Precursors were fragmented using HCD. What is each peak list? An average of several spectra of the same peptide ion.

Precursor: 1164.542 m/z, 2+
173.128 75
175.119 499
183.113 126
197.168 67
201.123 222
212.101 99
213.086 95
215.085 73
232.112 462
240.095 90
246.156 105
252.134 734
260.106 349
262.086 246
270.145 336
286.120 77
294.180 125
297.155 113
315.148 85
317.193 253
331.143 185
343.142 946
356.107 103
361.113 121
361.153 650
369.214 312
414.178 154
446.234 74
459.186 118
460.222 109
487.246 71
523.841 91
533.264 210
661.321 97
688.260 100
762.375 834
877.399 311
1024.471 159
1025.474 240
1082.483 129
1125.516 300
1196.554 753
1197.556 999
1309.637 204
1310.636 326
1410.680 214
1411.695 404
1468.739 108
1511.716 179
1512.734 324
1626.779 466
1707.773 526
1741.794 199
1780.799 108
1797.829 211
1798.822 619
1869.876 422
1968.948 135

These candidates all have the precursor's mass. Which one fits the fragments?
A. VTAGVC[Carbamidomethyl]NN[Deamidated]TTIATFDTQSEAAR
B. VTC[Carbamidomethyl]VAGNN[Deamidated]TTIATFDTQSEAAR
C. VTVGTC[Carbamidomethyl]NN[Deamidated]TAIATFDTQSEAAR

Candidate B, VTC[Carbamidomethyl]VAGNN[Deamidated]TTIATFDTQSEAAR. In terms of matched b and y ions, the counts are 16 for A, 19 for B and 13 for C.

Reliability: probable, 85%
Lower-ranked matches: VTC[Carbamidomethyl]VAGN[Deamidated]NTTIATFDTQSEAAR (outside chance, 10%)
Peaks accounted for, assuming the first: 1197.556 -> y11 iso1, 343.142 -> b3-18, 762.375 -> y7, 1196.554 -> y11, 361.153 -> b3, 175.119 -> y1, 1626.779 -> y15, 232.112 -> int(C[Carbamidomethyl]V-28), 260.106 -> int(C[Carbamidomethyl]V), 1310.636 -> y12 iso1, 1512.734 -> y14 iso1, 877.399 -> y8, 1125.516 -> y10, 317.193 -> y3, 262.086 -> int(TC[Carbamidomethyl]), 201.123 -> b2, 1410.680 -> y13, 1797.829 -> y17, 533.264 -> y5, 1309.637 -> y12, 331.143 -> int(C[Carbamidomethyl]VA), 1511.716 -> y14, 1024.471 -> y9, 183.113 -> b2-18, 460.222 -> b4, 1780.799 -> y17-17, 246.156 -> y2, 661.321 -> y6, 173.128 -> a2, 446.234 -> y4